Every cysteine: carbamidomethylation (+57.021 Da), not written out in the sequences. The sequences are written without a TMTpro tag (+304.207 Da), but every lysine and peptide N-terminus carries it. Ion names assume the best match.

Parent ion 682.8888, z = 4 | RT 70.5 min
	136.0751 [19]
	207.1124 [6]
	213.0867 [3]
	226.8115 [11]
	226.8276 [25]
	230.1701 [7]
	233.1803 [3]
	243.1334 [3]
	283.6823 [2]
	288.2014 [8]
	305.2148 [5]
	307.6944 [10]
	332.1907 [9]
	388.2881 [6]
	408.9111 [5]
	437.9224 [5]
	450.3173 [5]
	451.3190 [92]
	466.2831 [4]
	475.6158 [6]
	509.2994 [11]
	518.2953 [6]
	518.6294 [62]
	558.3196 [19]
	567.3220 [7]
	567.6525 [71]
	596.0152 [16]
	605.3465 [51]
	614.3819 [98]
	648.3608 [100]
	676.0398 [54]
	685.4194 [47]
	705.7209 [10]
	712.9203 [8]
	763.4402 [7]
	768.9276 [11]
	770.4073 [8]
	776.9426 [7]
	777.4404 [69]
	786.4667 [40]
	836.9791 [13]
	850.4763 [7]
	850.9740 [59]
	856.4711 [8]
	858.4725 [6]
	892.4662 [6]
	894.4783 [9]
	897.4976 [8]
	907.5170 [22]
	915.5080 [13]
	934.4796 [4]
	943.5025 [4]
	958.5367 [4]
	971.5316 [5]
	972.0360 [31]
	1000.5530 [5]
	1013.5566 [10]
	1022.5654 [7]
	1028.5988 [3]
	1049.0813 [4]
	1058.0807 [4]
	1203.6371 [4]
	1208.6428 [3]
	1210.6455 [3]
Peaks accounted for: {"451.3190": "y1 +K", "614.3819": "y2 +Y", "307.6944": "y2++", "685.4194": "y3 +A", "786.4667": "y4 +T", "915.5080": "y5 +E", "1028.5988": "y6 +L", "332.1907": "b3++ +RSD", "408.9111": "b5+++ +KE", "437.9224": "b6+++ +S", "712.9203": "b7++ +L", "475.6158": "b7+++", "777.4404": "b8++ +E", "518.6294": "b8+++", "850.9740": "b9++ +F", "567.6525": "b9+++", "907.5170": "b10++ +L", "605.3465": "b10+++", "972.0360": "b11++ +E", "648.3608": "b11+++", "1022.5654": "b12++ +T", "1058.0807": "b13++ +A", "705.7209": "b13+++", "897.4976": "y5-H2O", "768.9276": "b8-NH3++", "1013.5566": "b12-H2O++", "1049.0813": "b13-H2O++", "243.1334": "int(LE)", "136.0751": "Y immonium", "305.2148": "whole tag"}
Likeliest peptide: RSDKESLEFLETAYK
Confidence: very strong, 99%
PTMs: only the fixed ones; Chemical formula: C104[13C]21H201N23[15N]6O37; Share of listed intensity explained: 75%; Bonds covered: 11 of 14; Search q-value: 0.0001; Source protein: J domain-containing protein (Bd1136, Q6MNU7); Protein's organism: Bdellovibrio bacteriovorus; Observed mass: 2727.526 Da; Order not fixed by the main ion series: R1-D3, K4-E5

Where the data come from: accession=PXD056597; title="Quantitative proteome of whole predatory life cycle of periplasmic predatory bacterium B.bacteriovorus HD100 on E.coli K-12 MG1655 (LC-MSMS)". The sample was taken from Bdellovibrio bacteriovorus HD100. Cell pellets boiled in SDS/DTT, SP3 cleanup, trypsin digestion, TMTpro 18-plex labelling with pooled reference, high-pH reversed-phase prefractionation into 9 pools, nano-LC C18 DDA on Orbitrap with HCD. Digested with trypsin. The instrument was Orbitrap Fusion Lumos.